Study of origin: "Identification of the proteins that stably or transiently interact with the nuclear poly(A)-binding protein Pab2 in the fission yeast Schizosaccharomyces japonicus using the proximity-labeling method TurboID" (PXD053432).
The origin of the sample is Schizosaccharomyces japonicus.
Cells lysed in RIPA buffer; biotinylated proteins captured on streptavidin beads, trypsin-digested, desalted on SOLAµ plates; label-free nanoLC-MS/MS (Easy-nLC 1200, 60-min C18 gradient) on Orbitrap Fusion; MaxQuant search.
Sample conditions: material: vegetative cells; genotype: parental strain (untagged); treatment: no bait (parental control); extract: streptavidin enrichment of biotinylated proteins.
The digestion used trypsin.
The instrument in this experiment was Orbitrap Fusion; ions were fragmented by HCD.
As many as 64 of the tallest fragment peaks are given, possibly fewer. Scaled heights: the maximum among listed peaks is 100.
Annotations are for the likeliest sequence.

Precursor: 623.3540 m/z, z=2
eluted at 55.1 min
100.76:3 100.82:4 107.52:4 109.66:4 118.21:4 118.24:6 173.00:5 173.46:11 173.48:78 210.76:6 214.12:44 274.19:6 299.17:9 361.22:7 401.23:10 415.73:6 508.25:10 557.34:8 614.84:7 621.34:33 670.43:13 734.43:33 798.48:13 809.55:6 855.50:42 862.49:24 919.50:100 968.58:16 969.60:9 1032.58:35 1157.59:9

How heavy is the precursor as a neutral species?
Evaluating 2 × (m/z − 1.00728) gives 1244.693 Da.

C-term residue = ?
Arginine [R].

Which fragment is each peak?
mz,ion
274.19,y2
361.22,y3
508.25,y4
621.34,y5
734.43,y6
862.49,y7
919.50,y8
1032.58,y9
214.12,b2
557.34,y5-CH4SO
670.43,y6-CH4SO
798.48,y7-CH4SO
855.50,y8-CH4SO
614.84,prec-NH3++
299.17,int(IGQ)

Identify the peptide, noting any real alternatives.
VNIGQILM[+15.9949]SVR - 99%

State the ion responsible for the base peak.
m/z 919.50 is assigned as y8, that is, the last 8 residues (GQILMSVR), charge 1+.

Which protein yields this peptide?
60S ribosomal protein L10 (rpl10, B6K648), residues 129 to 139.